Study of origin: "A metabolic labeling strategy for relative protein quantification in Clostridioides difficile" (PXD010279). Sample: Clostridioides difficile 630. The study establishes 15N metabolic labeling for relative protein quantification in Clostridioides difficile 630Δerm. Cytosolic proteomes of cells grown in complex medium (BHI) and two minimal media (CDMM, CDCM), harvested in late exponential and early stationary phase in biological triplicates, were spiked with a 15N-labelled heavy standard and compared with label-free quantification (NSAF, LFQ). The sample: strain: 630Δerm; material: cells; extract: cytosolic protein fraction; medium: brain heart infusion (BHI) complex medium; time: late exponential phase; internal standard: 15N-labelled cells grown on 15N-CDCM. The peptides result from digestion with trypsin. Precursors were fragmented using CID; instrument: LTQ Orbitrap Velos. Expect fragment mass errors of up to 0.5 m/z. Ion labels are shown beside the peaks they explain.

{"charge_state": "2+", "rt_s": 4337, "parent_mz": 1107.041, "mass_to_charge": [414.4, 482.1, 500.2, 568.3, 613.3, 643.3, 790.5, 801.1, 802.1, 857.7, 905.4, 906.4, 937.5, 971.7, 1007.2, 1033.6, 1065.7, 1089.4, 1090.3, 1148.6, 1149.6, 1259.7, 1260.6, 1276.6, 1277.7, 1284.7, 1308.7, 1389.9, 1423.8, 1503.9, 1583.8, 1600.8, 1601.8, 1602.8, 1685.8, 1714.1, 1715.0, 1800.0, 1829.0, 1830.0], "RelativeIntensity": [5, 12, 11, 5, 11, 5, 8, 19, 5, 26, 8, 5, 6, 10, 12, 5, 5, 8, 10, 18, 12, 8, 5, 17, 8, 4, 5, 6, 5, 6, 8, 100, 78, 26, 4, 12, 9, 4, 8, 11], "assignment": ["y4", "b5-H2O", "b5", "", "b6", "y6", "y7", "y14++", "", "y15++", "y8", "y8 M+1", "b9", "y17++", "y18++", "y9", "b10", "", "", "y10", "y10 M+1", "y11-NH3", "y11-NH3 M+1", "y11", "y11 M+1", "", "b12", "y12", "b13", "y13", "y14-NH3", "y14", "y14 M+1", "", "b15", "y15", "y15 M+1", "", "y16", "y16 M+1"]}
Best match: EAAIDLPNLQDQDFDNPLGK (almost certain, 99%)
PTMs: none | Elemental formula: C96H149N25O35 | Theoretical neutral mass: 2212.0648 Da | Explained intensity: 88% | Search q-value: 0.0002 | Source protein: Iron-only hydrogenase, catalytic subunit HymC-like (CD630_34070, Q180Q5) | Position in protein: 395-414 | Protein's organism: Clostridioides difficile | Precursor neutral mass: 2212.067 Da | Stretches of unproven order: E1-A2, P17-K20